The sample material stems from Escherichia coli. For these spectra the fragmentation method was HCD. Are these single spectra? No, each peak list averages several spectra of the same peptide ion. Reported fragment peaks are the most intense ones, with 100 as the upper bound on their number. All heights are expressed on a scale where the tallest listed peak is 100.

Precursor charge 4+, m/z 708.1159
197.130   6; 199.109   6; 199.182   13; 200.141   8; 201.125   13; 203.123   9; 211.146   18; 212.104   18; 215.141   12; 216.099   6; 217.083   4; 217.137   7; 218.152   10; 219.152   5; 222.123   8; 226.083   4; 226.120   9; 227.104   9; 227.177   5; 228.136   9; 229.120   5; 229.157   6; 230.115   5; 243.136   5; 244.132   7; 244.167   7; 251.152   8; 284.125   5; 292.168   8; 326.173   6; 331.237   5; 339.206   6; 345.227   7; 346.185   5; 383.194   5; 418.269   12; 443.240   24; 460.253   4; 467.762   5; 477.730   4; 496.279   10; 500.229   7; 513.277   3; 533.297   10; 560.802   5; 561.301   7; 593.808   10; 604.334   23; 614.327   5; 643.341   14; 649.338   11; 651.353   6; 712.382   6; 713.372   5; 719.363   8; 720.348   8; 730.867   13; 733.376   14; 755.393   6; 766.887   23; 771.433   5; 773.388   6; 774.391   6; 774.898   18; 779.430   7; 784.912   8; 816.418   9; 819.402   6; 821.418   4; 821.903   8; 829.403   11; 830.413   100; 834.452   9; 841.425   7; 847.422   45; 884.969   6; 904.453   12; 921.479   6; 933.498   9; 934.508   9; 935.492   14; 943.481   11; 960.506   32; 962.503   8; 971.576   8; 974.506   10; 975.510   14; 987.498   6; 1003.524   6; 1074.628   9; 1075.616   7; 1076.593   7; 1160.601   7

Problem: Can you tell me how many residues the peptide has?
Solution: 25 residues in total.

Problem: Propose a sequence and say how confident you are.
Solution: YKANENVELVHYAQPLLNEADSLAK (secure)

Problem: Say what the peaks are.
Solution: 830.41: b14++; 847.42: y8; 960.51: y9; 604.33: y6; 211.15: internal-PL; 733.38: y7; 935.49: b16++; 201.13: y2-NH3; 199.18: internal-LL-CO; 730.87: b12++; 418.27: y4; 215.14: internal-EL-CO; 649.34: b11++; 943.48: y9-NH3; 829.40: y8-H2O; 533.30: y5; 218.15: y2; 226.12: internal-QP; 228.14: internal-LN; 821.90: b14-NH3++; 292.17: b2; 200.14: y2-H2O; 1160.60: b10; 500.23: internal-HYAQ; 884.97: y16++; 339.21: internal-QPL; 819.40: b7; 227.18: internal-LL; 243.14: internal-EL; 229.12: internal-VE; 331.24: y3; 821.42: b14-H2O++

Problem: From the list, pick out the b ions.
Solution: b2, b7, b10, b11, b12, b14 and b16.

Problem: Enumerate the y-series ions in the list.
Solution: y2, y3, y4, y5, y6, y7, y8, y9 and y16.